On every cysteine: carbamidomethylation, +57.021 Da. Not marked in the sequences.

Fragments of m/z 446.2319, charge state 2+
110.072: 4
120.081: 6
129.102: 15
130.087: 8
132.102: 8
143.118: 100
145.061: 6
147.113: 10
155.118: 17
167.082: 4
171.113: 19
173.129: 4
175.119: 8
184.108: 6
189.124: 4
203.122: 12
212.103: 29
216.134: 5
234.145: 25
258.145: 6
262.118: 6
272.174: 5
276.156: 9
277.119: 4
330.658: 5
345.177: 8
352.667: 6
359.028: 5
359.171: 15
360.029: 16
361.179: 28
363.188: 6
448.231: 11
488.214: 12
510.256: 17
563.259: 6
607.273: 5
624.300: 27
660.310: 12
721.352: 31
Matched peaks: 147.11 (y1); 234.15 (y2); 363.19 (y3); 510.26 (y4); 624.30 (y5); 721.35 (y6); 361.18 (y6++); 171.11 (b2); 129.10 (y1-H2O); 130.09 (y1-NH3); 216.13 (y2-H2O); 345.18 (y3-H2O); 607.27 (y5-NH3); 352.67 (y6-NH3++); 143.12 (a2); 184.11 (int PN-CO); 212.10 (int PN); 262.12 (int NF); 277.12 (int FE); 359.17 (int PNF); 488.21 (int PNFE); 120.08 (imm F)
Putative peptide: GIPNFESK, probability 0.99
Modified residues: none; Chemical formula: C40H62N10O13; Calculated mass: 890.4498 Da; Share of listed intensity explained: 73%; Bond coverage: 6 of 7; Protein's organism: Homo sapiens; Precursor neutral mass: 890.449 Da; Peptide ends: one end was not made by the enzyme

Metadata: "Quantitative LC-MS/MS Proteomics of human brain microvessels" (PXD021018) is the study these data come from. The sample is from Homo sapiens. Brain microvessel protein solubilised with sodium deoxycholate, FASP digestion with Lys-C and trypsin, C18 desalting; 180 min reversed-phase gradient on UltiMate 3000 nanoLC coupled to Q Exactive HF, positive mode data-dependent acquisition. Experimental condition: material: brain microvessels; extract: tryptic peptides (FASP). Proteolysis: trypsin. The spectra come from Q Exactive HF, and fragmentation was by HCD.